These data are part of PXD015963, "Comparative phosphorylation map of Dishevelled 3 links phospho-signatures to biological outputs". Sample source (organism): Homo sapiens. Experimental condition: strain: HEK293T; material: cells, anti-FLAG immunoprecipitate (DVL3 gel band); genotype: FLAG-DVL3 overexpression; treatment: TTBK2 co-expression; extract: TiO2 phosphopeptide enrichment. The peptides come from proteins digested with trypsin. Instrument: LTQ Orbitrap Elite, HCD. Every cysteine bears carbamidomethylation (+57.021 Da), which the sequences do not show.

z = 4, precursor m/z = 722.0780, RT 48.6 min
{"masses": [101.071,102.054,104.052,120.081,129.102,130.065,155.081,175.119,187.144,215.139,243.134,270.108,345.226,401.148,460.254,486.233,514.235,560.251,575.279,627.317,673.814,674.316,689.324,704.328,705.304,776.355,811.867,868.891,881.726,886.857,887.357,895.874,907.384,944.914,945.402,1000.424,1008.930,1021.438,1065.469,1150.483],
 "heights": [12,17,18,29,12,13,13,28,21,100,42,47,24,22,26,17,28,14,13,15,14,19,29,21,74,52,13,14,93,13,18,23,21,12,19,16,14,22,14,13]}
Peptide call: IEPGDMLLQVNEINFENMSNDDAVR + a sodium ion in place of a proton (+21.982 Da) (site open) (90%)
Neutral mass: 2884.283 Da
Fragment ions:
175.119 y1
345.226 y3
460.254 y4
575.279 y5
689.324 y6
776.355 y7
907.384 y8
1021.438 y9
1150.483 y10
944.914 y16++
1008.930 y17++
1065.469 y18++
243.134 b2
886.857 y15-NH3++
1000.424 y17-NH3++
215.139 a2
155.081 internal PG
270.108 internal PGD
401.148 internal PGDM
514.235 internal PGDML
627.317 internal PGDMLL
101.071 immonium Q
102.054 immonium E
104.052 immonium M
120.081 immonium F
887.357 y15-NH3++ iso1